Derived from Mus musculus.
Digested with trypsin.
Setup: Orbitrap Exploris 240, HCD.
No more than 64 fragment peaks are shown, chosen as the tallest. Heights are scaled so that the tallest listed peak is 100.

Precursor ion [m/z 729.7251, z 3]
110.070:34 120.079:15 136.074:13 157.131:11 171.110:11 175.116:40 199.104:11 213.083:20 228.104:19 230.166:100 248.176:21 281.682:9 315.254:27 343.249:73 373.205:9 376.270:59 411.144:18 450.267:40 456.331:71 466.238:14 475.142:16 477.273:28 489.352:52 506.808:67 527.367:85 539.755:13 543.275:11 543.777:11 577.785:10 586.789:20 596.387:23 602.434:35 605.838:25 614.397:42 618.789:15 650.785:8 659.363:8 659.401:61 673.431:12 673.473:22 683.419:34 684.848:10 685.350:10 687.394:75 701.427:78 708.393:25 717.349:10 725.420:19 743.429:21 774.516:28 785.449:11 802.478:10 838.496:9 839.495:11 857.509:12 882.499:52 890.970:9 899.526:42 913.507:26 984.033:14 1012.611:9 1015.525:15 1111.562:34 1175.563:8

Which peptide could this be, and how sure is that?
{"[TMT6plex]-IIASSPDM[Oxidation]DLPTVSALRR": "95%", "[TMT6plex]-IIASSPDM[Oxidation]DLPVTSALRR": "5%"}

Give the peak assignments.
cleaved tag 230.166, b3 527.367, b5 701.427, b1 343.249, b2 456.331, y9++ 506.808, y8-NH3 882.499, b4 614.397, y8 899.526, y1 175.116, y8++ 450.267, b5-H2O 683.419, b9-CH4SO 1111.562, a1 315.254, b7 913.507, precursor-CH4SO+++ 708.393, b4-H2O 596.387, int PD 213.083, int PDM[Oxidation]D 475.142, a5 673.431, int PT-CO 171.110, int PT 199.104, y7-NH3 785.449, y7 802.478, y9 1012.611, b9 1175.563

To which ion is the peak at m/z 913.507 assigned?
m/z 913.507 is labelled b7, which refers to the first 7 residues (IIASSPD), charge 1+.